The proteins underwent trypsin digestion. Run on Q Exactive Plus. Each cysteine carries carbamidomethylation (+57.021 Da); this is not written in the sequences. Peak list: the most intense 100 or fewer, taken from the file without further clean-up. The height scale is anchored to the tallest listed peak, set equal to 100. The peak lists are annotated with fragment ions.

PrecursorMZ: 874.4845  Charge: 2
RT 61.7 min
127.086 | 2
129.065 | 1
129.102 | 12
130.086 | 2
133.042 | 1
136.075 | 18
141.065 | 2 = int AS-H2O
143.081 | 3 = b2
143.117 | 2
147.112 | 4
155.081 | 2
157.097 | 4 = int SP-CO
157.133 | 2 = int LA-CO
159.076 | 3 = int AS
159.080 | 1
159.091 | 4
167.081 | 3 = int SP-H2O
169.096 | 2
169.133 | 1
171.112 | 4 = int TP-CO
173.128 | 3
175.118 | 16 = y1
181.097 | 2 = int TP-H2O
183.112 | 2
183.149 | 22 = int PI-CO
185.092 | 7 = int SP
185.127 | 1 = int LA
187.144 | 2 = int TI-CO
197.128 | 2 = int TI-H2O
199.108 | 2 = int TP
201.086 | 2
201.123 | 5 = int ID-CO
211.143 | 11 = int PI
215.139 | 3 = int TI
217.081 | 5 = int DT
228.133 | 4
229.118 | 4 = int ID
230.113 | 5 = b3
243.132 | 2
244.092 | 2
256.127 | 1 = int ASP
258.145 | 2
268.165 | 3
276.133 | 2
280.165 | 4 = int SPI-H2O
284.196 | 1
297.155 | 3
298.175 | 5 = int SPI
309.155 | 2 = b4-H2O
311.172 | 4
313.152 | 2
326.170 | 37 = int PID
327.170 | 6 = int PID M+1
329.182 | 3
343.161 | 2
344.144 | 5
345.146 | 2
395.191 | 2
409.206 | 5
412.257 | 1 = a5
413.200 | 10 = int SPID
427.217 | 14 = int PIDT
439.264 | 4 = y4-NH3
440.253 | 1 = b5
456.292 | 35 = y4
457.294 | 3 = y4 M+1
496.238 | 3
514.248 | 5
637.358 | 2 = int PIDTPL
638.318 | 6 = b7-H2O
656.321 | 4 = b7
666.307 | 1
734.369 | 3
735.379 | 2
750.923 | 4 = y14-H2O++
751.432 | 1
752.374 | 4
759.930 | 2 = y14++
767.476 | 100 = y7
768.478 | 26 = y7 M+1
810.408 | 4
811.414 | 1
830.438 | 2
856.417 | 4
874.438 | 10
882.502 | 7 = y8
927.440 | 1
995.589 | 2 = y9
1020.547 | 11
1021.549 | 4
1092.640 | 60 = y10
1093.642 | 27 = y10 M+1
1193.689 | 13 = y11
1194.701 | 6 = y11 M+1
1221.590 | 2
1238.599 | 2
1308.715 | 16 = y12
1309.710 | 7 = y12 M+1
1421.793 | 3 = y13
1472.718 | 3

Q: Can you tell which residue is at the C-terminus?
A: Arginine [R].

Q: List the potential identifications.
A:
1) AASPIDTPLDPTIPLAR (99%)

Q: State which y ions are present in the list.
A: y1, y4, y7, y8, y9, y10, y11, y12, y13 and y14.

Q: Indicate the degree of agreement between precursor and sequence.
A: Calculation gives m/z 874.4831, hence an error of +1.6 ppm.